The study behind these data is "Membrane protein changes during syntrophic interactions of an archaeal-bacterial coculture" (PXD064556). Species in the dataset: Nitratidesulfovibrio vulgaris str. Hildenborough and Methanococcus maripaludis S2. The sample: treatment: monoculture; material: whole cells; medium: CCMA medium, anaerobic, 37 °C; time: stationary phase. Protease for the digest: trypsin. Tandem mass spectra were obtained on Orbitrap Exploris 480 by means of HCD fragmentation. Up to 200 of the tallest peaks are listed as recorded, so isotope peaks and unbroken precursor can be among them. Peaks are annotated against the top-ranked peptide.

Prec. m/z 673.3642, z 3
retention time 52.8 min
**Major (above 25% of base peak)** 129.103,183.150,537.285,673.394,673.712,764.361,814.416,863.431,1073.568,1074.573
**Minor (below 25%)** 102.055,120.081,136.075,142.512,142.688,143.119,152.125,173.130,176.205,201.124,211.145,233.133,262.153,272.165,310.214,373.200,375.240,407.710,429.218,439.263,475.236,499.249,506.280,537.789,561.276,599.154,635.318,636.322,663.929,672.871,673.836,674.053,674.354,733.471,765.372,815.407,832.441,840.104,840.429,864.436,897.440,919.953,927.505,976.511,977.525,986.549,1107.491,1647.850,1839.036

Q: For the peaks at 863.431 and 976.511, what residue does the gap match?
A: The residue matching the gap of 113.080 is leucine or isoleucine (L/I), residue mass 113.084.

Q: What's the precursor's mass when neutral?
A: (m/z − 1.00728) × 3 = 2017.071 Da.

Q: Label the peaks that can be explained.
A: y2 +SR = 262.153, y3 +I = 375.240, y4 +M = 506.280, y5 +E = 635.318, y6 +E = 764.361, y7 +V = 863.431, y8 +I = 976.511, y9 +P = 1073.568, y9++ = 537.285, b5 = 561.276, b8 +LAS = 832.441, b4-H2O = 429.218, b8-H2O = 814.416, b8-NH3 = 815.407, b9-H2O = 927.505, a2 = 233.133, internal LS-CO = 173.130, internal LP-CO = 183.150, internal LS = 201.124, internal LP = 211.145, internal PIV = 310.214, imm(E) = 102.055, y9++ iso1 = 537.789, y5 iso1 = 636.322, y6 iso1 = 765.372, y7 iso1 = 864.436, y9 iso1 = 1074.573

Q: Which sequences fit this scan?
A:
1. M(+15.99)LSVNLASLPIVEEMISR (99%)